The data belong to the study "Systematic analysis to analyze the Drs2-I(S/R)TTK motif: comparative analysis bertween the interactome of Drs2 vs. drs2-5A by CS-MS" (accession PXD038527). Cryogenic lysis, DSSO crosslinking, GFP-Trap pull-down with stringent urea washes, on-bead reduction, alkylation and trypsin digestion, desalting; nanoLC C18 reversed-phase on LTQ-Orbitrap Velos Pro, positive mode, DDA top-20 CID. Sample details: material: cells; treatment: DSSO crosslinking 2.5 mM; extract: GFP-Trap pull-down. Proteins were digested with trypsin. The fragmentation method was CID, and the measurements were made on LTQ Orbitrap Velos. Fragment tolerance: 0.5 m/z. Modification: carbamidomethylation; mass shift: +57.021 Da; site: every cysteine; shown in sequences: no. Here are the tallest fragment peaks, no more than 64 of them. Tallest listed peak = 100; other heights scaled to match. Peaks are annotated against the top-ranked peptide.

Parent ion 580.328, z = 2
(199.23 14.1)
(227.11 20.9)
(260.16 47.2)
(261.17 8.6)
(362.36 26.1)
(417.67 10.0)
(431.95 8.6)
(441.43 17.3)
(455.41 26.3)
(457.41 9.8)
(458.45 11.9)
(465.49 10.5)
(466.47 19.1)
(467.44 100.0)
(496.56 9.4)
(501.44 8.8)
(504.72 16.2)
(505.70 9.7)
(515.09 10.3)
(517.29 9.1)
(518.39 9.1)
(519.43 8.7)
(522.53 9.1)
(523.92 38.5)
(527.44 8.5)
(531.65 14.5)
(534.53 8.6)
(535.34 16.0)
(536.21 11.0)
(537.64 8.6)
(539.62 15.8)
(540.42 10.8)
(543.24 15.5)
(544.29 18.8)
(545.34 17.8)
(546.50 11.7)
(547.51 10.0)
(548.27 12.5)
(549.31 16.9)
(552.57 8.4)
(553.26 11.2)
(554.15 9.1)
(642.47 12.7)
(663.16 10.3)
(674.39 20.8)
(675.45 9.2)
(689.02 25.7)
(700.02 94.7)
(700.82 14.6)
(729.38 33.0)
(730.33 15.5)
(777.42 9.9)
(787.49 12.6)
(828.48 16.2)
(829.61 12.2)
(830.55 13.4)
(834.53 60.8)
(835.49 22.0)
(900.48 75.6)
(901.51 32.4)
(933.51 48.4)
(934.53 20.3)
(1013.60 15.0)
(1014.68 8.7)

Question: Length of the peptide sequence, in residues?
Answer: 10 amino acid residues.

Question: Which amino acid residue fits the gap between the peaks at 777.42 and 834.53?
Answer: It works out to 57.11, which fits glycine (G) (residue mass 57.02).

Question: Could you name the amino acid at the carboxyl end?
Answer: Lysine (K).

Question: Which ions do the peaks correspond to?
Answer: {"260.16": "y2 +LK", "535.34": "y4 +CD", "777.42": "y6 +NK", "834.53": "y7 +G", "933.51": "y8 +V", "467.44": "y8++", "523.92": "y9++ +L", "227.11": "b2 +LL", "900.48": "b8", "1013.60": "b9 +L", "517.29": "y4-H2O", "199.23": "a2", "835.49": "y7 iso1", "901.51": "b8 iso1", "934.53": "y8 iso1", "1014.68": "b9 iso1"}

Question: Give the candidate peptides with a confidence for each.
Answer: LLVGNKCDLK
Conf.: 99%
Alternatives: none found

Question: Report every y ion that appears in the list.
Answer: y2, y4, y6, y7, y8 and y9.

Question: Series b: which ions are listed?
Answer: b2, b8 and b9.

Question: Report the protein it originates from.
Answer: GTP-binding protein YPT1 (YPT1, P01123), residues 117 to 126.

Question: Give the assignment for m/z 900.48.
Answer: The ion at m/z 900.48 is b8, corresponding to the first 8 residues (LLVGNKCD), charge 1+.